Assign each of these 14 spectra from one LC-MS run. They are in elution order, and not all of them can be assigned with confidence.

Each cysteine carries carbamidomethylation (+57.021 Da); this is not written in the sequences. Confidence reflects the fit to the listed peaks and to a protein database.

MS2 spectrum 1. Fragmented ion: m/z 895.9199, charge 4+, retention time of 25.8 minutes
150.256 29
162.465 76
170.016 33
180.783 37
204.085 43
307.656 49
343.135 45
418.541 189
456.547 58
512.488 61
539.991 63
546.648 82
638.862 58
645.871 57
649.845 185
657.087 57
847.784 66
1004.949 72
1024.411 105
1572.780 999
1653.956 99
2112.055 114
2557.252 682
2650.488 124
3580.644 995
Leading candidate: T(ph)QASSRSPEPPKQQYQDPSQRPSYTQPQQR
Probability correct: 25%
Next best: TQASSRS(ph)PEPPKQQYQDPSQRPSYTQPQQR 20%; TQAS(ph)SRSPEPPKQQYQDPSQRPSYTQPQQR 5%; TQASS(ph)RSPEPPKQQYQDPSQRPSYTQPQQR 5%
The fragments leave the site open.
Fragment matches for the leading candidate:
- y13, 1572.78
- y21, 2557.25
- b9, 1024.41
- b17^2, 1004.95
- prec, 3580.64

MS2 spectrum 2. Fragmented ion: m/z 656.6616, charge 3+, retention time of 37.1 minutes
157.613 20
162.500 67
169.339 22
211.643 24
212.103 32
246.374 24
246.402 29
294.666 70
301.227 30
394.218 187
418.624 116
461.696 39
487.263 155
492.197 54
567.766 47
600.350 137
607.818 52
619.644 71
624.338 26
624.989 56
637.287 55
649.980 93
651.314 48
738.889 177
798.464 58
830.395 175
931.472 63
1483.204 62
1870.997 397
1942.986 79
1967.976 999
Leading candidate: GPRT(ph)PPPINKDDLPSQR
Probability correct: 90%
Next best: none close
Explained intensity: 58%
From protein: Zinc finger CCCH domain-containing protein 13-like isoform X1 (LOC113105321, A0A6P6PPA1)
Protein positions: 1152-1168
Fragment matches:
- y4, 487.26
- y5, 600.35
- y7, 830.40
- y13^2, 738.89
- b4, 492.20
- b4-98, 394.22
- b6-98^2, 294.67
- b8-98, 798.46
- prec, 1967.98

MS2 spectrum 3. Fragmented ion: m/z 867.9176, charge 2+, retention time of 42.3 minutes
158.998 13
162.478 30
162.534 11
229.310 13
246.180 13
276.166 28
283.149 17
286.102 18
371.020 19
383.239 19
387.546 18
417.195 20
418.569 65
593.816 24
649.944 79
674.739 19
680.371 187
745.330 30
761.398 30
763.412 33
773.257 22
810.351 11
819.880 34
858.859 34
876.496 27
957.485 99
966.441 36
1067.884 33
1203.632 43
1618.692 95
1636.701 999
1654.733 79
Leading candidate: DTSLDTKLT(ph)PEAHVK
Probability correct: 98%
Next best: none close
Explained intensity: 20%
Fragment matches:
- y2, 246.18
- y3, 383.24
- y6, 680.37
- b4, 417.20
- b13^2, 745.33
- y7-98, 763.41
- y8-98, 876.50
- b3-18, 286.10
- b9-98, 957.49

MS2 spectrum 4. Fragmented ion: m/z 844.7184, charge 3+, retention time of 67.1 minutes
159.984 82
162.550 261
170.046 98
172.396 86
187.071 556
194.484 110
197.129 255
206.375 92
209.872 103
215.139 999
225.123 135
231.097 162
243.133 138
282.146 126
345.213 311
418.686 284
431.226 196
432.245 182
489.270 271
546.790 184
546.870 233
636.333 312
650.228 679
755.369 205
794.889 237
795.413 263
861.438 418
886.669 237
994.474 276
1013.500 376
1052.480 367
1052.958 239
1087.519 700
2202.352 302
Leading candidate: EIGESETEGKTEITS(ph)PQFGSPTK
Probability correct: 65%
Next best: EIGESETEGKTEIT(ph)SPQFGSPTK 15%
The fragments leave the site open.
Fragment matches for the leading candidate:
- y3, 345.21
- y4, 432.25
- y5, 489.27
- y6, 636.33
- y8, 861.44
- y8^2, 431.23
- y19^2, 1052.48
- b2, 243.13
- b2-18, 225.12
- b3-18, 282.15
- a2, 215.14

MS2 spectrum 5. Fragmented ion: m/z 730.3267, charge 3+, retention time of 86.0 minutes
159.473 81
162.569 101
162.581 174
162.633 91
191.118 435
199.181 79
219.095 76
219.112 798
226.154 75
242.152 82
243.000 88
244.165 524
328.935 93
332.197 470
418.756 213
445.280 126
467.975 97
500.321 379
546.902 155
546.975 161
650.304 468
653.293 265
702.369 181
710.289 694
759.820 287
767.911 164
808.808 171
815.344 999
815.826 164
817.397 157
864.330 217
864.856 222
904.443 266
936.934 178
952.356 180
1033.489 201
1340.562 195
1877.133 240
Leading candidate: FALLQVDS(ph)DSESDSDAGKPK
Probability correct: 65%
Next best: FALLQVDSDS(ph)ESDSDAGKPK 35%
The fragments leave the site open.
From protein: G kinase-anchoring protein 1 (gkap1, A0A6P6J089)
Protein positions: 15-34
Fragment matches for the leading candidate:
- y2, 244.17
- y5, 500.32
- y7, 702.37
- y8, 817.40
- y9, 904.44
- y10, 1033.49
- y15^2, 808.81
- b2, 219.11
- b3, 332.20
- b4, 445.28
- y2-18, 226.15
- y5-17^2, 242.15
- y14-98^2, 710.29
- y15-98^2, 759.82
- y16-17^2, 864.33
- y18-98^2, 936.93
- a2, 191.12

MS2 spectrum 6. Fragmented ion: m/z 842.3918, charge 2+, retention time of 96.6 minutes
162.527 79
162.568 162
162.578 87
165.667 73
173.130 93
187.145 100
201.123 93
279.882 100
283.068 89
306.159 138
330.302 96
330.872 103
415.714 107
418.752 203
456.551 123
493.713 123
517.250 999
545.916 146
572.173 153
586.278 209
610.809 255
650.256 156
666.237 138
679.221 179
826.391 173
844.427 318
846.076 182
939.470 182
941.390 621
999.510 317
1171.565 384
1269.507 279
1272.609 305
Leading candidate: LSLTGDGVGTVS(ph)PNMR
Probability correct: 95%
Next best: none close
Explained intensity: 53%
Fragment matches:
- y2, 306.16
- y4, 517.25
- y8, 941.39
- y12, 1269.51
- b2, 201.12
- y5-98, 586.28
- y5-18, 666.24
- y10-98, 999.51
- y12-98, 1171.57
- y13-98, 1272.61
- a2, 173.13

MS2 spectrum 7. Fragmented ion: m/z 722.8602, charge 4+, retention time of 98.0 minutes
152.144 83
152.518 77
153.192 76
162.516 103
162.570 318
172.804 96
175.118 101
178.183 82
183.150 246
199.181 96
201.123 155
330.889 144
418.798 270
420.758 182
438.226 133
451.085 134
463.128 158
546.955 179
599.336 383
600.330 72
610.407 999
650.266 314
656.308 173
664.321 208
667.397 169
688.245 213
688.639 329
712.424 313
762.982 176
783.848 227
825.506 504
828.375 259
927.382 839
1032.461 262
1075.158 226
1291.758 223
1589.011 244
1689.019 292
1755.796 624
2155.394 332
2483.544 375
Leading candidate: LIKEDLLPLTAQEDEDS(ph)CGAPPLKR
Probability correct: 75%
Next best: LIKEDLLPLT(ph)AQEDEDSCGAPPLKR 10%
The fragments leave the site open.
Fragment matches for the leading candidate:
- y1, 175.12
- y5, 610.41
- y16^2, 927.38
- y18^2, 1032.46
- y18^3, 688.64
- b5, 599.34
- b6, 712.42
- b7, 825.51
- y16-98, 1755.80
- a2, 199.18

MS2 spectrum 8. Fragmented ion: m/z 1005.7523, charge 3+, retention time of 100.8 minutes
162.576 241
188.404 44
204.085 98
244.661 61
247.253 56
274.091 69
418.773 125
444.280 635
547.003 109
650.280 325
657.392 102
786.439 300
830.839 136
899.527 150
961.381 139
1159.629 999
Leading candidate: KKQGS(ph)IDSDMEDS(ph)DCPYIENVPSIK
Probability correct: 35%
Next best: KKQGSIDS(ph)DMEDS(ph)DCPYIENVPSIK 35%; KKQGS(ph)IDS(ph)DMEDSDCPYIENVPSIK 20%
The fragments leave the site open.
From protein: Anion exchange protein (LOC113091266, A0A6P6NUI1)
Protein positions: 683-707
Fragment matches for the leading candidate:
- y4, 444.28
- y6, 657.39
- y7, 786.44
- y8, 899.53
- y10, 1159.63
- b11^2, 650.28

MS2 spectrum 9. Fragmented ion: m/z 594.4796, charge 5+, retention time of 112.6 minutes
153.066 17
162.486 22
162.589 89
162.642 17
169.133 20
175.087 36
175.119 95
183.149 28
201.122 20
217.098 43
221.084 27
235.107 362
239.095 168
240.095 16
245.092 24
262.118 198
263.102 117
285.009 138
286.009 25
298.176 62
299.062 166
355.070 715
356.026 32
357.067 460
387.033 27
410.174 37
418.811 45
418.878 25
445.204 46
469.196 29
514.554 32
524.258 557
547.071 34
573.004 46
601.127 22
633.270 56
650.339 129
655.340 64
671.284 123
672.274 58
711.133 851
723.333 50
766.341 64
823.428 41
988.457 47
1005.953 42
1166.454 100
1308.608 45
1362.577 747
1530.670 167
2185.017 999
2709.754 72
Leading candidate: DFFNFLPLSNKDPAPVTECHDPHDR
Probability correct: 90%
Next best: none close
Explained intensity: 51%
From protein: Propionyl-CoA carboxylase beta chain, mitochondrial (pccb, A0A6P6JS98)
Protein positions: 290-314
Fragment matches:
- y1, 175.12
- y4, 524.26
- y9, 1166.45
- y10^2, 633.27
- y11, 1362.58
- y13, 1530.67
- y19, 2185.02
- b2, 263.10
- b3, 410.17
- b5, 671.28
- b2-18, 245.09
- a2, 235.11
- int. LS, 201.12
- int. FN, 262.12
- int. PLS, 298.18
- int. SNKD, 445.20
- int. PLSNKD, 655.34

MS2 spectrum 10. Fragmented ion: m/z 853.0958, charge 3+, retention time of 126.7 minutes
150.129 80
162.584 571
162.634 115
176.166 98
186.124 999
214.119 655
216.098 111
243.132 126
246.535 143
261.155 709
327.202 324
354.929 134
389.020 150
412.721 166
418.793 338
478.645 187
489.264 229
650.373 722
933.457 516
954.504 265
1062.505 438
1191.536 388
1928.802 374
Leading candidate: NVINSLNAQLGELEETQNTEVNK
Probability correct: 90%
Next best: none close
Explained intensity: 61%
From protein: Neurofilament light polypeptide-like (LOC113057040, A0A6P6L5P8)
Protein positions: 302-324
Fragment matches:
- y2, 261.16
- y4, 489.26
- y8, 933.46
- y9, 1062.51
- y10, 1191.54
- b2, 214.12
- b3, 327.20
- b9, 954.50
- a2, 186.12
- int. NT, 216.10
- int. EL, 243.13

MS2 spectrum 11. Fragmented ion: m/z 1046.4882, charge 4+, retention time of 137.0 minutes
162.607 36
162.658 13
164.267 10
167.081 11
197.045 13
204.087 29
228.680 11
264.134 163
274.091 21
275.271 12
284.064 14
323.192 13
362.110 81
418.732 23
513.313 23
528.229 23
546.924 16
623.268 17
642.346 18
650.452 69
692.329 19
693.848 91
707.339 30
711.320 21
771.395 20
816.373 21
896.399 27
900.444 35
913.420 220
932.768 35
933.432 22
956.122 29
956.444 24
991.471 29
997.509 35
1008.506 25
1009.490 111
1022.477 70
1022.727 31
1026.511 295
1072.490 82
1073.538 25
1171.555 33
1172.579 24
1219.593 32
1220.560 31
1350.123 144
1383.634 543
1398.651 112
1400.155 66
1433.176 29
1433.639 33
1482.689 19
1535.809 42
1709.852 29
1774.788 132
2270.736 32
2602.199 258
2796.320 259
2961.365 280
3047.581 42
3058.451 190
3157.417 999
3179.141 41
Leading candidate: LPSVEDSANLPPS(ph)PPPSPAAEHFGPLDPDVGDEEEAGPLR
Probability correct: 90%
Next best: none close
Explained intensity: 64%
From protein: Microtubule-associated protein (LOC113053035, A0A6P6KM76)
Protein positions: 104-143
Fragment matches:
- y5, 513.31
- y6, 642.35
- y7, 771.40
- y8, 900.44
- y10, 1072.49
- y11, 1171.56
- y13, 1383.63
- y13^2, 692.33
- y25, 2602.20
- y26^2, 1350.12
- y27, 2796.32
- y27^2, 1398.65
- y27^3, 932.77
- y30, 3157.42
- b9, 913.42
- b10, 1026.51
- y10-17^2, 528.23
- y28-98^2, 1433.18
- b9-17, 896.40
- b10-18, 1008.51
- b10-17, 1009.49
- int. PPS(ph), 362.11

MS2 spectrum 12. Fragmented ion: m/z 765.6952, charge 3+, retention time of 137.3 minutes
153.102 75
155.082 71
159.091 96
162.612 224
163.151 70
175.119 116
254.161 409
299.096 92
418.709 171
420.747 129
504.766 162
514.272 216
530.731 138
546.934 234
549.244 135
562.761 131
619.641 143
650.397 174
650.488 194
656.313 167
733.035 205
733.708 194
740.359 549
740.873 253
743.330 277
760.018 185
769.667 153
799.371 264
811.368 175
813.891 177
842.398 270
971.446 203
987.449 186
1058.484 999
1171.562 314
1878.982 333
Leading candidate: RPFDS(ph)VDKVLSEVYFEER
Probability correct: 90%
Next best: none close
Explained intensity: 45%
Fragment matches:
- y1, 175.12
- y5, 743.33
- y6, 842.40
- y7, 971.45
- y8, 1058.48
- y9, 1171.56
- b2, 254.16
- b9^2, 562.76
- b7-98, 799.37
- b16-18^2, 987.45
- prec-98^3, 733.04
- prec-17^3, 760.02

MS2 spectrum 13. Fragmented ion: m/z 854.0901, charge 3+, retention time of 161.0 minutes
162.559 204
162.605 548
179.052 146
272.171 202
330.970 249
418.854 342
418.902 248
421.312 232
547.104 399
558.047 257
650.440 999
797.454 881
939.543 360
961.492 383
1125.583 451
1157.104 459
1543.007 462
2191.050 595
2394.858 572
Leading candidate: SSSSEIS(ph)PPALSVIGEAAPVSLEPR
Probability correct: 30%
Next best: S(ph)SSSEISPPALSVIGEAAPVSLEPR 10%; SSSSEISPPALS(ph)VIGEAAPVSLEPR 5%; SSSS(ph)EISPPALSVIGEAAPVSLEPR 5%
The fragments leave the site open.
Fragment matches for the leading candidate:
- y2, 272.17
- y7, 797.45
- y9, 939.54
- y11, 1125.58

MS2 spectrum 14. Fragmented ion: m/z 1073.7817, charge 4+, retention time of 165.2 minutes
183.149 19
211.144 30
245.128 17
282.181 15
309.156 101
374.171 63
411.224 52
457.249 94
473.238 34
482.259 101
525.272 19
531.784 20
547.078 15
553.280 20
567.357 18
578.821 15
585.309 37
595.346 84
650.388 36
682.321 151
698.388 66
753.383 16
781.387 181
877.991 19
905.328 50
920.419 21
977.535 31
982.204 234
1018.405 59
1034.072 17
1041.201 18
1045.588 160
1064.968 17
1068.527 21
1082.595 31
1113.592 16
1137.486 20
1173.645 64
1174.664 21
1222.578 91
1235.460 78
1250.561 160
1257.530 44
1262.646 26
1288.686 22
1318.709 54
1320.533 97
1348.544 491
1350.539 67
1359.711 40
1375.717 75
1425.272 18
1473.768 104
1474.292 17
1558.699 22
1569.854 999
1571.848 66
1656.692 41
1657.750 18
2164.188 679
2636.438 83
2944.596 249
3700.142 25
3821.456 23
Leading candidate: RSDS(ph)MTFLGCIPPNPFEVPLAEAIPLADQPHLLQPNAR
Probability correct: 40%
Next best: RS(ph)DSMTFLGCIPPNPFEVPLAEAIPLADQPHLLQPNAR 30%; RSDSMT(ph)FLGCIPPNPFEVPLAEAIPLADQPHLLQPNAR 20%
The fragments leave the site open.
Fragment matches for the leading candidate:
- y4, 457.25
- y5, 585.31
- y6, 698.39
- y9, 1045.59
- y10, 1173.65
- y11, 1288.69
- y12, 1359.71
- y14, 1569.85
- y18^2, 977.54
- y19^2, 1034.07
- y20, 2164.19
- y20^2, 1082.60
- y24, 2636.44
- y24^2, 1318.71
- y25^2, 1375.72
- y27, 2944.60
- y27^3, 982.20
- b7, 905.33
- b8, 1018.41
- b10, 1235.46
- b11, 1348.54
- b14, 1656.69
- b18^2, 1064.97
- y10-17^2, 578.82
- b8-98, 920.42
- b10-98, 1137.49
- b11-98, 1250.56
- b14-98, 1558.70
- int. IP-28, 183.15
- int. IP, 211.14
- int. PF, 245.13
- int. PLA, 282.18
- int. PPN, 309.16
- int. PFE, 374.17
- int. PLAE, 411.22
- int. PFEV, 473.24
- int. PLAEA, 482.26
- int. PPNPF, 553.28
- int. PLAEAI, 595.35
- int. PPNPFE, 682.32

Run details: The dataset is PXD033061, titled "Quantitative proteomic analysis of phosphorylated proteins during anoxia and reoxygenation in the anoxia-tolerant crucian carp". Species of origin: Carassius carassius. Sample details: material: brain; extract: phosphopeptides (TiO2 enrichment). The proteins were cleaved with trypsin. The experiment used Q Exactive as its mass spectrometer.